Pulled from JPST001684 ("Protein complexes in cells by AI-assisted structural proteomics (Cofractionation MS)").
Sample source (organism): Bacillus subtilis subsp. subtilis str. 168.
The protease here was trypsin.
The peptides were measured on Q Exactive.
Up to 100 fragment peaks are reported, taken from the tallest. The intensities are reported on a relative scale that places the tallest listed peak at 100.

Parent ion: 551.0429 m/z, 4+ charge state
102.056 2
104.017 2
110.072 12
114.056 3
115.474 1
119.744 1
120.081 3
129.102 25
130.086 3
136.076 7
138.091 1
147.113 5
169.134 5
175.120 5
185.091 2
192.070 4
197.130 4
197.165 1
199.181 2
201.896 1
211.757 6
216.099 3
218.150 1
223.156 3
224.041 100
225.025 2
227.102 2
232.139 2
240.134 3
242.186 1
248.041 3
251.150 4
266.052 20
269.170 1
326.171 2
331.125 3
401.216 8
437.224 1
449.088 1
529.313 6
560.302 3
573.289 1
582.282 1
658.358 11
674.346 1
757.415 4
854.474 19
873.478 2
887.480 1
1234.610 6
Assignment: KIHIN(+0.98)MHGSSGALPVEKPER 0.75
Annotation: y7 = 854.47; immonium H = 110.07; y5 = 658.36; y3 = 401.22; b12 = 1234.61; y4 = 529.31; y1 = 175.12; y6 = 757.42; int. SGA = 216.10; int. PVE = 326.17; immonium E = 102.06; b13++ = 674.35; b2 = 242.19; b11-H2O++ = 573.29; b11++ = 582.28